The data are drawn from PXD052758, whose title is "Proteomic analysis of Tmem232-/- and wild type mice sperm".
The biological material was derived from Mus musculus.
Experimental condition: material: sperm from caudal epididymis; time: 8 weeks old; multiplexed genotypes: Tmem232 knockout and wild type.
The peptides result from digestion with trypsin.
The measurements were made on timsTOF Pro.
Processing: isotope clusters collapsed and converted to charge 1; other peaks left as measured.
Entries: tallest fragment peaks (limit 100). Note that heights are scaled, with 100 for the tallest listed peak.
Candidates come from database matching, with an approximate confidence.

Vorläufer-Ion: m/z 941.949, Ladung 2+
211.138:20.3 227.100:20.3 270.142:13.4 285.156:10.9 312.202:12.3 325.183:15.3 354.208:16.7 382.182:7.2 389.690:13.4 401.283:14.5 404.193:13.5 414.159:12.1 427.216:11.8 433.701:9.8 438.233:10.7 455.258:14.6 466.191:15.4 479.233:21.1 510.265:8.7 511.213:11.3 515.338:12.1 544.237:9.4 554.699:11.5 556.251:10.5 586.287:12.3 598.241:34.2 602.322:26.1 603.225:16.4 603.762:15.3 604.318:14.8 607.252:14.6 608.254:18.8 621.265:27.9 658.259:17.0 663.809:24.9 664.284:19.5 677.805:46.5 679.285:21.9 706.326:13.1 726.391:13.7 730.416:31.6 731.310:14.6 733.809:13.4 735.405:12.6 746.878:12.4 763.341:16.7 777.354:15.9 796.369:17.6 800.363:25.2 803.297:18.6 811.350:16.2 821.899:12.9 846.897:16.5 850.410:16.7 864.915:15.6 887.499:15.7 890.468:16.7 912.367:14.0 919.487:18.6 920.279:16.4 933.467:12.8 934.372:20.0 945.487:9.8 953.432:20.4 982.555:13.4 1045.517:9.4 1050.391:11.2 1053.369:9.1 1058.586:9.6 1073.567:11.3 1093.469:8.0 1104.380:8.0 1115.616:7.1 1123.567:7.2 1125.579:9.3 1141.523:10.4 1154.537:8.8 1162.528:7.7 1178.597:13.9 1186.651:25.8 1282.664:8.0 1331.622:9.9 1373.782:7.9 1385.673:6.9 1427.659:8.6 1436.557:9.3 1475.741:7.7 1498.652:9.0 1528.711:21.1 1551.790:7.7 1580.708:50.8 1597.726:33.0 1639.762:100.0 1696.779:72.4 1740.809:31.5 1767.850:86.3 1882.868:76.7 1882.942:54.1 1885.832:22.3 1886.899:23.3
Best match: AATPPNPSNPADSAGNLVAP plus a sodium ion in place of a proton (+21.982 Da), site not determined
Conf.: tentative
Observed mass: 1881.883 Da
Marked peaks: internal GNL (285.156), b5 (438.233), b9 (850.410), y14 (1331.622), y15-18 (1427.659), b17-17 (1580.708), b17 (1597.726), y17 (1639.762), b18 (1696.779), y18 (1740.809), b19 (1767.850)